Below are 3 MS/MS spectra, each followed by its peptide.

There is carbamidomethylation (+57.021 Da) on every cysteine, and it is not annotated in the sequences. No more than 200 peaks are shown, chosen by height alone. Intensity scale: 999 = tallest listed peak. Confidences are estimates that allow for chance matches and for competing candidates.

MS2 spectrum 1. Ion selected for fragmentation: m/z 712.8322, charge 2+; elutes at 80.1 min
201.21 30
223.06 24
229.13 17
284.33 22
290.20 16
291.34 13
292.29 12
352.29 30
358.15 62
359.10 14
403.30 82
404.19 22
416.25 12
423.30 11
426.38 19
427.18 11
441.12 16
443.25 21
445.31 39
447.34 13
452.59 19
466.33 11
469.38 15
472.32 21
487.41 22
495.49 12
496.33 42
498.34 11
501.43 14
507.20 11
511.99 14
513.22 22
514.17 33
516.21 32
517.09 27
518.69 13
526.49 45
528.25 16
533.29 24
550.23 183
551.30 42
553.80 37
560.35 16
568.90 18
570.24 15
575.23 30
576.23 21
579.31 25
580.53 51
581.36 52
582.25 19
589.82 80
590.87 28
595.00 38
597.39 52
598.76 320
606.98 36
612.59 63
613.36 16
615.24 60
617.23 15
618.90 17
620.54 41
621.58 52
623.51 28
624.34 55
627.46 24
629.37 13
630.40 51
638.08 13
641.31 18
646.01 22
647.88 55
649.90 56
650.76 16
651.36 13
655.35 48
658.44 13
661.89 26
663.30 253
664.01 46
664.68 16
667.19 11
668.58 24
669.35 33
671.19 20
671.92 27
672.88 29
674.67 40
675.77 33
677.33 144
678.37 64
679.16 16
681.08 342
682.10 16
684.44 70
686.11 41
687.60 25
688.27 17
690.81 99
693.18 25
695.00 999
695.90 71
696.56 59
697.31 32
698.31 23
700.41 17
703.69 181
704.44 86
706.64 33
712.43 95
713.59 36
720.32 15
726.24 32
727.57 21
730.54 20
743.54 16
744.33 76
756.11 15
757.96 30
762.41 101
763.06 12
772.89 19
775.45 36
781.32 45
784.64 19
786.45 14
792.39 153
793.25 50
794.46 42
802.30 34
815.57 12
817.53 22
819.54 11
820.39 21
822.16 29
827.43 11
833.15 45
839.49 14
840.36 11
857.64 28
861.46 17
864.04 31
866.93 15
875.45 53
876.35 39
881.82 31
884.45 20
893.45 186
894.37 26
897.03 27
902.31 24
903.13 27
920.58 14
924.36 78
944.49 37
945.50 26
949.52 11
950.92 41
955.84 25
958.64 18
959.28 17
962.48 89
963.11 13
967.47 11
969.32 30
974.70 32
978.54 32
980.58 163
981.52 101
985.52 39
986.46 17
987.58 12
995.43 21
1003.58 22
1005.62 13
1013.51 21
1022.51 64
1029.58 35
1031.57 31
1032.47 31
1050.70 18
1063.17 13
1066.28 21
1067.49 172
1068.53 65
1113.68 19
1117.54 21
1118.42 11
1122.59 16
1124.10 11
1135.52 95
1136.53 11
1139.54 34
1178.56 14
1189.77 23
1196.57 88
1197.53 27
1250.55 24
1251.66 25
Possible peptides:
1. DIESSTEIM(+15.99)LDR	99%
Explained peaks: 201.21 is a2, 358.15 is b3, 359.10 is b3 M+1, 403.30 is y3, 404.19 is y3 M+1, 514.17 is b5-H2O, 533.29 is y4-NH3, 550.23 is y4, 551.30 is y4 M+1, 589.82 is y10-H2O++, 598.76 is y10++, 615.24 is b6-H2O, 663.30 is y5, 703.69 is precursor-H2O++, 744.33 is b7-H2O, 762.41 is b7, 792.39 is y6, 793.25 is y6 M+1, 893.45 is y7, 894.37 is y7 M+1, 962.48 is y8-H2O, 980.58 is y8, 981.52 is y8 M+1, 1022.51 is b9, 1067.49 is y9, 1068.53 is y9 M+1, 1117.54 is b10-H2O, 1118.42 is b10-H2O M+1, 1135.52 is b10, 1136.53 is b10 M+1, 1196.57 is y10, 1197.53 is y10 M+1, 1250.55 is b11

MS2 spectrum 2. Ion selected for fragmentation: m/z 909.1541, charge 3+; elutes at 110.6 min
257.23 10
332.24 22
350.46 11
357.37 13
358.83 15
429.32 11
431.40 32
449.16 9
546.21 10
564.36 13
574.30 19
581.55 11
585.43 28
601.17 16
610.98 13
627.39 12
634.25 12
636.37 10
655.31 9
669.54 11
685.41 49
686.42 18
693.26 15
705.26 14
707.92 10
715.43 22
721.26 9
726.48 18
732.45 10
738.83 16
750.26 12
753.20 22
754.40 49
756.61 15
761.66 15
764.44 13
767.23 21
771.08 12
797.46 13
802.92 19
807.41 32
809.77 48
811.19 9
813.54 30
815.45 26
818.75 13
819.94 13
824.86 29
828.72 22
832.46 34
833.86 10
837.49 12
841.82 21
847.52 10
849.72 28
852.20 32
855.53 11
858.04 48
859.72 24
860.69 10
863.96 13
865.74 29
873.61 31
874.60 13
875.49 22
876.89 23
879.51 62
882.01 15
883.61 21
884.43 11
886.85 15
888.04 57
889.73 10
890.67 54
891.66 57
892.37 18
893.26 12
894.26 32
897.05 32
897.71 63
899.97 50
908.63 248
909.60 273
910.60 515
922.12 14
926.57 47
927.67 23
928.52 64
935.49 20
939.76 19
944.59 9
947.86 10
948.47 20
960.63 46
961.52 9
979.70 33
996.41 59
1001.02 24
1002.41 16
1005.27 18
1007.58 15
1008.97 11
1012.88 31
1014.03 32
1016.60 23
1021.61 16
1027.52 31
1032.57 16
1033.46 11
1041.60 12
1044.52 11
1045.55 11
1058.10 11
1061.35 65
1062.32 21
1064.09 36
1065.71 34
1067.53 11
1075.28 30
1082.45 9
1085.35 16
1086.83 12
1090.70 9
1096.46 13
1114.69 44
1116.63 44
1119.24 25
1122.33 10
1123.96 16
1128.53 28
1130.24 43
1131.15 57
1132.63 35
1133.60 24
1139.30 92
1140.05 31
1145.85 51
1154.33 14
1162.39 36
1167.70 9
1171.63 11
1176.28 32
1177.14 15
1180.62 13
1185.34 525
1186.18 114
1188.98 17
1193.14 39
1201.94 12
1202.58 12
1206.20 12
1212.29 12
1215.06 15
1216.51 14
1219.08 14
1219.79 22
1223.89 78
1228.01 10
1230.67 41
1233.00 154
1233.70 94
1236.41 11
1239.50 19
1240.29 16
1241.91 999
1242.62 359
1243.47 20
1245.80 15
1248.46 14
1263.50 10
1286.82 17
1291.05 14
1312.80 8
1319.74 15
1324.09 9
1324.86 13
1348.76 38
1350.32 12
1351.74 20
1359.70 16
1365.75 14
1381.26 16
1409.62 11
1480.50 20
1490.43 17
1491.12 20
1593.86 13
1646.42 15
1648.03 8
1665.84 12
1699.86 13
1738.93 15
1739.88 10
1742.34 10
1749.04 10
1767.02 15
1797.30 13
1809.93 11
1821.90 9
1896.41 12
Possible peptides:
1. TFTVPVVEATSSFNLATFQSQLIPK	90%
Explained peaks: 332.24 is b3-H2O, 685.41 is y6, 686.42 is y6 M+1, 813.54 is y7, 873.61 is b8, 874.60 is b8 M+1, 891.66 is y16++, 926.57 is b9-H2O, 927.67 is b9-H2O M+1, 960.63 is y8, 961.52 is y8 M+1, 1027.52 is b10-H2O, 1128.53 is b21++, 1139.30 is y21++, 1185.34 is b22++, 1219.79 is b12, 1233.00 is b23-H2O++, 1241.91 is b23++

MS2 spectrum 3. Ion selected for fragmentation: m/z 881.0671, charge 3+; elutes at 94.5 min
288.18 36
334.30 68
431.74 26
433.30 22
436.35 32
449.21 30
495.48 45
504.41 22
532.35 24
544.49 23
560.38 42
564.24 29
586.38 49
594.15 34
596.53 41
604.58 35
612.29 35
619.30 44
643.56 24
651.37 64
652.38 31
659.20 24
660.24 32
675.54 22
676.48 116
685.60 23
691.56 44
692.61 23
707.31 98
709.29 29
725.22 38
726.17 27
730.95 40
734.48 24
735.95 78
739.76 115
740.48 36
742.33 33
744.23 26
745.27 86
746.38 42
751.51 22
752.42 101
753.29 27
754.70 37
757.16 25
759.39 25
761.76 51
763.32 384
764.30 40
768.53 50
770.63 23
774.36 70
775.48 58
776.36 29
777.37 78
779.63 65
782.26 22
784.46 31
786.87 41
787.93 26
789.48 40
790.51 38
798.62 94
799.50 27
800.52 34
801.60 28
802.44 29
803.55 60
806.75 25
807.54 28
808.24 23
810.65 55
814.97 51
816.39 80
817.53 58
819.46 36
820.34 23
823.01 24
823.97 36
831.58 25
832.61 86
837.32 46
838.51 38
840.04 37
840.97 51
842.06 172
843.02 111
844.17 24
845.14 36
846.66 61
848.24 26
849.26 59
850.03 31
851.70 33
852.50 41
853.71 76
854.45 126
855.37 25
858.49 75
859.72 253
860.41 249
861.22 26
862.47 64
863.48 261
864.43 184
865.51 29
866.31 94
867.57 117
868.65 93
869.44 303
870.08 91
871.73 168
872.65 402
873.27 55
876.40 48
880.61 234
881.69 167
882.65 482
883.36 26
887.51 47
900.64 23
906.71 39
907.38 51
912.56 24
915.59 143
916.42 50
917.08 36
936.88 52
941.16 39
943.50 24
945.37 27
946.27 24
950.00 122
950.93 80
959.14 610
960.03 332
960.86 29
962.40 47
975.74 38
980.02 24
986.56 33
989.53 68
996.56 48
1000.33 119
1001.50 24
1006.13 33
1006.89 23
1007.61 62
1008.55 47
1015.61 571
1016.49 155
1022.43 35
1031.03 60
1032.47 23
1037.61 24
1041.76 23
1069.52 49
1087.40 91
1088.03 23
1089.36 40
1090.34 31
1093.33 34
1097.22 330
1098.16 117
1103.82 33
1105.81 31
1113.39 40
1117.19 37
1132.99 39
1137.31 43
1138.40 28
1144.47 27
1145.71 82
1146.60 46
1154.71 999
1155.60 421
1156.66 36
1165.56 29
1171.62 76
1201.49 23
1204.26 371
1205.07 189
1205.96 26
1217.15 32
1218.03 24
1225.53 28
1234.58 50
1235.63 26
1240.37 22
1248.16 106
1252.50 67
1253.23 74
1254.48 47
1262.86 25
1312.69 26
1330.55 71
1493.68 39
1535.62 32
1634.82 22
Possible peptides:
1. M(+15.99)SVDYISFSAHTDYQQTSEFIR	99%
Explained peaks: 288.18 is y2, 449.21 is b4, 564.24 is y4, 612.29 is b5, 651.37 is y5, 652.38 is y5 M+1, 707.31 is b6-H2O, 725.22 is b6, 752.42 is y6, 753.29 is y6 M+1, 763.32 is y12++, 798.62 is y13++, 842.06 is y14++, 863.48 is y7-NH3, 864.43 is y7-NH3 M+1, 872.65 is b15-H2O++, 915.59 is y15++, 950.00 is y16-H2O++, 959.14 is y16++, 1015.61 is y17++, 1097.22 is y18++, 1145.71 is y19-H2O++, 1154.71 is y19++, 1171.62 is y9, 1204.26 is y20++, 1254.48 is b11

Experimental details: Sample: Mus musculus. Recorded for this sample: material: brain HA immunoprecipitate, HA-MOP gel band; genotype: HA-MOP knock-in (HA-tagged Oprm1); treatment: fentanyl; dose: 300 µg/kg i.p; time: 15 min; extract: anti-HA immunoprecipitation, in-gel tryptic digest. Protease for the digest: trypsin. Fragmentation by CID; spectra measured on LTQ Orbitrap Velos. MS2 resolution: low (0.5 m/z tolerance).